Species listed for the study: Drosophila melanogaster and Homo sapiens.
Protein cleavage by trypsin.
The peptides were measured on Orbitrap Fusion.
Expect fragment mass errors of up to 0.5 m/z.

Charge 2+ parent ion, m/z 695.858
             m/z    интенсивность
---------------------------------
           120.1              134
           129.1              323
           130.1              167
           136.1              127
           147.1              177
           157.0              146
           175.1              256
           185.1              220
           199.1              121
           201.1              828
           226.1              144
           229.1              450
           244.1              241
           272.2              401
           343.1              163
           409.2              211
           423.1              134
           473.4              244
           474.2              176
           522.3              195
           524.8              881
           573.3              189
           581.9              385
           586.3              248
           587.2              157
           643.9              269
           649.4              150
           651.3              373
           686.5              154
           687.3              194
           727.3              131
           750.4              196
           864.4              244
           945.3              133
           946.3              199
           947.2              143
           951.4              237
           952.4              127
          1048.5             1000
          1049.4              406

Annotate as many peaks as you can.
{"175.1": "y1", "272.2": "y2", "409.2": "y3", "522.3": "y4", "651.3": "y5", "750.4": "y6", "864.4": "y7", "951.4": "y8", "1048.5": "y9", "524.8": "y9 2+", "581.9": "y10 2+", "229.1": "b2", "343.1": "b3", "157.0": "y1-H2O", "423.1": "b4-NH3", "201.1": "a2", "952.4": "y8 13C", "1049.4": "y9 13C"}

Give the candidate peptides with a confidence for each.
DINPSNVELHPR
Estimated confidence: 0.99

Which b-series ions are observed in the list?
b2 and b3.

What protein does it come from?
Uncharacterized protein, isoform B (Ankrd11, Q8IQI3, Drosophila melanogaster), residues 391 to 402 (not unique: other genes encoding it, 1).

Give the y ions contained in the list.
y1, y2, y3, y4, y5, y6, y7, y8, y9 and y10.